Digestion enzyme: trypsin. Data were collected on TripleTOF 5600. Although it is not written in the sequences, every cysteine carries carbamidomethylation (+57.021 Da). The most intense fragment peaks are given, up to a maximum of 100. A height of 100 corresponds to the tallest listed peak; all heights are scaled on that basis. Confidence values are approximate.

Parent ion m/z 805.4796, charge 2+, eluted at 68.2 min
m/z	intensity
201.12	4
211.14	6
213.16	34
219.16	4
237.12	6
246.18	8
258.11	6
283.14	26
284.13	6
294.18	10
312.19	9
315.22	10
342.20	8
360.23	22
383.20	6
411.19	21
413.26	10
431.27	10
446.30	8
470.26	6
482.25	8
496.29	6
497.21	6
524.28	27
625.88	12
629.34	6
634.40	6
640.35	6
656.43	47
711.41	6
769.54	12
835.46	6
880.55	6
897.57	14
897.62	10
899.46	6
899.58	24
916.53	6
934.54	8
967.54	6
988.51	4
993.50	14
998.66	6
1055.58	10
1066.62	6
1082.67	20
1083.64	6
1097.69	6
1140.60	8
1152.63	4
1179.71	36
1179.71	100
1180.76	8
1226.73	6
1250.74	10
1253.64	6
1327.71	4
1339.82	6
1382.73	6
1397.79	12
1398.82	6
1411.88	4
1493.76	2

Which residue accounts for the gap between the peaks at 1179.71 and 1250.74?
The distance between the peaks is 71.03, which fits the residue mass of alanine (A), 71.04.

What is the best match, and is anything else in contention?
IVFAPGQQIPLTVVK - probable, 90%

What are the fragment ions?
211.14 (int IP), 213.16 (b2), 246.18 (y2), 283.14 (int PGQ), 294.18 (int PLT-H2O), 312.19 (int PLT), 360.23 (b3), 413.26 (b4-H2O), 431.27 (b4), 446.30 (y4), 524.28 (int PGQQI), 625.88 (y12 2+), 656.43 (y6), 880.55 (y8-NH3), 897.57 (y8), 1082.67 (y10), 1179.71 (y11), 1250.74 (y12), 1397.79 (y13)

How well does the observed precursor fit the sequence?
The expected m/z is 805.4874, making the error -9.7 ppm.

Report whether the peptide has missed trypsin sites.
The peptide contains none.